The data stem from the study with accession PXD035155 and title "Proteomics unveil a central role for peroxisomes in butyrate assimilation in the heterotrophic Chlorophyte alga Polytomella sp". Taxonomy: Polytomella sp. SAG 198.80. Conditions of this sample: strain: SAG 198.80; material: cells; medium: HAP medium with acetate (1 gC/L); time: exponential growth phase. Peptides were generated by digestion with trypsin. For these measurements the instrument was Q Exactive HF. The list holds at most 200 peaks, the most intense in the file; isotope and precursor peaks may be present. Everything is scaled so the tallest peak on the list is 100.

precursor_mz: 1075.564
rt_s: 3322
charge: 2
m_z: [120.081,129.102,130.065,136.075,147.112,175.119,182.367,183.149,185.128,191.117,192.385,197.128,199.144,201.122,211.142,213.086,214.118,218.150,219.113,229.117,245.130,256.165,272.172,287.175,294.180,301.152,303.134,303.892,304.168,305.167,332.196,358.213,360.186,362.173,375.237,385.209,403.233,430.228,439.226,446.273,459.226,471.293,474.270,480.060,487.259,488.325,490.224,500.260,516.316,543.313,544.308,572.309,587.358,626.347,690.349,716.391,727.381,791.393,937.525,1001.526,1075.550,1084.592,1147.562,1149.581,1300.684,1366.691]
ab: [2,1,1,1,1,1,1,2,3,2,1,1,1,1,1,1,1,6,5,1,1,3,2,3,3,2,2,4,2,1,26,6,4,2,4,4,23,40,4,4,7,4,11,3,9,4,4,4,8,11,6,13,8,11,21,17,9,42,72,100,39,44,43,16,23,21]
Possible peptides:
1) AFLALAEASQFPITM(+15.99)LPDAK - confident
Modified residues: oxidation on M15
Elemental formula: C99H156N22O29S
Monoisotopic mass: 2149.1129 Da
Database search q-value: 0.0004
Residues the ladder does not order: A1-F2, A8-F11, P12-I13, P17-D18
Peak identities: 120.08 Imm-F, 129.10 y1-H2O, 147.11 y1, 183.15 internal PI-CO, 185.13 internal LA, 191.12 a2, 201.12 y2-NH3, 211.14 internal PI, 213.09 internal PD, 218.15 y2, 219.11 b2, 245.13 internal FP, 256.17 internal ALA, 332.20 b3, 358.21 internal FPI, 362.17 internal ITM(+15.99), 375.24 a4, 385.21 internal ALAE, 403.23 b4, 430.23 y4, 459.23 internal PITM(+15.99), 488.33 a5, 516.32 b5, 543.31 y5, 572.31 internal PITM(+15.99)L, 587.36 b6, 626.35 y6-CH4SO, 690.35 y6, 716.39 b7, 791.39 y7, 1001.53 y9, 1149.58 b11